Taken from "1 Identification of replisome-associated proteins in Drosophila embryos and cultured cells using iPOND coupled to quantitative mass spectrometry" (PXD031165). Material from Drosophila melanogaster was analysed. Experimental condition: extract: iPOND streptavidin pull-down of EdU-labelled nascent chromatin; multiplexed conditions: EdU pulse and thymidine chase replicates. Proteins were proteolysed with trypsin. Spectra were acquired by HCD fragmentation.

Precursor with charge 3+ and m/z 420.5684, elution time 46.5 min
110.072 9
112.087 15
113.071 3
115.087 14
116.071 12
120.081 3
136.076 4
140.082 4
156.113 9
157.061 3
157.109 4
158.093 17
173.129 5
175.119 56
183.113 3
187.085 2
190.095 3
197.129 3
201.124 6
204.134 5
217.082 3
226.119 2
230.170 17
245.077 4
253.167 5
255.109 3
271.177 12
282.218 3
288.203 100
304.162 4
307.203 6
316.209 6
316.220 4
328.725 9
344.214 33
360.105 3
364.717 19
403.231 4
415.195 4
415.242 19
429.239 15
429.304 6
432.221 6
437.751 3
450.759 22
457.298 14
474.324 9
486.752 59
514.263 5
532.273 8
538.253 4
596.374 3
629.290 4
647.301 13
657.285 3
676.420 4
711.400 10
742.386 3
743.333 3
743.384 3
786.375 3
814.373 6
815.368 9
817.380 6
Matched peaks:
112.087: R-NH3 immonium
157.109: y_1-H2O
158.093: y_1-NH3
175.119: y_1
217.082: int. DE-CO
230.170: whole tag
245.077: int. DE
271.177: y_2-NH3
288.203: y_2
307.203: b_3(2+)
316.220: a_1
344.214: b_1
360.105: int. DED
364.717: b_4(2+)
403.231: y_3
429.239: b_5(2+)
429.304: a_2
457.298: b_2
486.752: b_6(2+)
514.263: y_4-H2O
532.273: y_4
596.374: b_3-NH3
629.290: y_5-H2O
647.301: y_5
711.400: b_4-NH3
786.375: y_6-NH3
Top hit: [TMT6plex]-NLRDEDLR, confident
PTMs: a TMT 6/10/11-plex tag on the N-terminus | Formula: C49[13C]4H91N16[15N]O18 | Theoretical neutral mass: 1258.6833 Da | Intensity explained: 66% | Bonds covered: 7 of 7 | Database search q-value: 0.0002 | From protein: Uncharacterized protein DmX (Rbcn-3A, Q24593) | Observed mass: 1258.683 Da | Order not fixed by the main ion series: none